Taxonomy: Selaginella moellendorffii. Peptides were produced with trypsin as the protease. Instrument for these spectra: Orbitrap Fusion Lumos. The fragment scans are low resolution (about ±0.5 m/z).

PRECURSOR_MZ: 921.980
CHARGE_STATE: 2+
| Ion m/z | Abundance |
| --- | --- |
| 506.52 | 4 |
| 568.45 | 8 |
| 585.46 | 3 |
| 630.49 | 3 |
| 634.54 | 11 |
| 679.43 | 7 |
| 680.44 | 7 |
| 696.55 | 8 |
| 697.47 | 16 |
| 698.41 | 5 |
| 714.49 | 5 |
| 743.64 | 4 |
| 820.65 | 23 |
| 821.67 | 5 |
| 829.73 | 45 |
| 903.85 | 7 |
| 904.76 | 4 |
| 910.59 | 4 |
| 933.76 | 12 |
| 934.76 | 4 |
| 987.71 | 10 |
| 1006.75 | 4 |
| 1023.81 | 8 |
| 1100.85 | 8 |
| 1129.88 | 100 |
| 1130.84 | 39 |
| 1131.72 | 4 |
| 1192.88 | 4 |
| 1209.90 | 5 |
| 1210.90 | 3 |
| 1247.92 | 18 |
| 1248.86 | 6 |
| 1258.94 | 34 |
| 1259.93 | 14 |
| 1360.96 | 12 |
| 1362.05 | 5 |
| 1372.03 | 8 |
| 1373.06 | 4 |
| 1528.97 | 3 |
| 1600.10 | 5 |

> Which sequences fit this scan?
GENGNLEPVLWQLAFR
Probability: 99%

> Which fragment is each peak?
* 506.52 = y4
* 568.45 = b6-NH3
* 585.46 = b6
* 634.54 = y5
* 696.55 = b7-H2O
* 697.47 = b7-NH3
* 698.41 = b7-NH3 isotope
* 714.49 = b7
* 743.64 = y12^2
* 820.65 = y6
* 821.67 = y6 isotope
* 910.59 = b9
* 933.76 = y7
* 934.76 = y7 isotope
* 1006.75 = b10-NH3
* 1023.81 = b10
* 1129.88 = y9
* 1130.84 = y9 isotope
* 1192.88 = b11-NH3
* 1209.90 = b11
* 1210.90 = b11 isotope
* 1258.94 = y10
* 1259.93 = y10 isotope
* 1372.03 = y11
* 1373.06 = y11 isotope

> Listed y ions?
y4, y5, y6, y7, y9, y10, y11 and y12.